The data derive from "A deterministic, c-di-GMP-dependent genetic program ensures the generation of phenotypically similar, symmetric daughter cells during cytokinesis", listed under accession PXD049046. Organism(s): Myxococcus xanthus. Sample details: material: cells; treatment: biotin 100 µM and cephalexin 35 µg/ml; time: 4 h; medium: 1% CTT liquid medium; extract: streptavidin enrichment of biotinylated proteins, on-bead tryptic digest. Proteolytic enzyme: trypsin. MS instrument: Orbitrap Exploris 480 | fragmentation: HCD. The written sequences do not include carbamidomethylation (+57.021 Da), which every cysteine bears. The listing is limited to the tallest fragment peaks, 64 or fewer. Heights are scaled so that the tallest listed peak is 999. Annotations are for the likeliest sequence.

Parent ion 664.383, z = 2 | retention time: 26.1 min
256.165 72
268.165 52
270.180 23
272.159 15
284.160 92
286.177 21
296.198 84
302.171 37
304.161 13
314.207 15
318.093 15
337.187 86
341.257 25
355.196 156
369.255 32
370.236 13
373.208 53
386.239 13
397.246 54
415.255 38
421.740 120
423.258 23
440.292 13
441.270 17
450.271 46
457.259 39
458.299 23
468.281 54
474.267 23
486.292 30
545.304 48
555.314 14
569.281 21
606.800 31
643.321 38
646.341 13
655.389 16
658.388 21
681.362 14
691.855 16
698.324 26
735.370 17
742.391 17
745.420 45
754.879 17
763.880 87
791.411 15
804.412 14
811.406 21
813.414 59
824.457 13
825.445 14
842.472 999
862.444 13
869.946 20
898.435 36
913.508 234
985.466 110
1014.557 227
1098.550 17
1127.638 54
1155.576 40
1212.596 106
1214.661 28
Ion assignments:
268.165  int. LTA-H2O
272.159  int. SLA
284.160  int. SLT-H2O
286.177  int. LTA
296.198  b3-H2O
302.171  int. SLT
304.161  y2
314.207  b3
373.208  int. SLTA
397.246  b4-H2O
415.255  b4
421.740  y8^2
457.259  y9^2
458.299  a5
468.281  b5-H2O
474.267  y4
486.292  b5
545.304  y5
555.314  y11-H2O^2
658.388  y6
745.420  y7
824.457  y8-H2O
825.445  y8-NH3
842.472  y8
913.508  y9
1014.557  y10
1127.638  y11
Suggested sequence: LSLTAPSLAAVER (99%)
Formula: C58H102N16O19; Monoisotopic mass: 1326.7507 Da; Explained intensity: 65%; Bond coverage: 9 of 12; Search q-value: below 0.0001; From protein: Nucleoside triphosphate pyrophosphohydrolase (MXAN_4741, Q1D370); Protein positions: 346-358; Residues whose order the peaks leave open: L1-S2, A10-V11, E12-R13
Looks chimeric with: VGVIVGSGIGGISSLEEQHR/3 at m/z 665.36, with b3 256.165, y4 569.281, y5 698.324, y6 811.406, y7 898.435, y8 985.466, y9 1098.550, y10 1155.576, y11 1212.596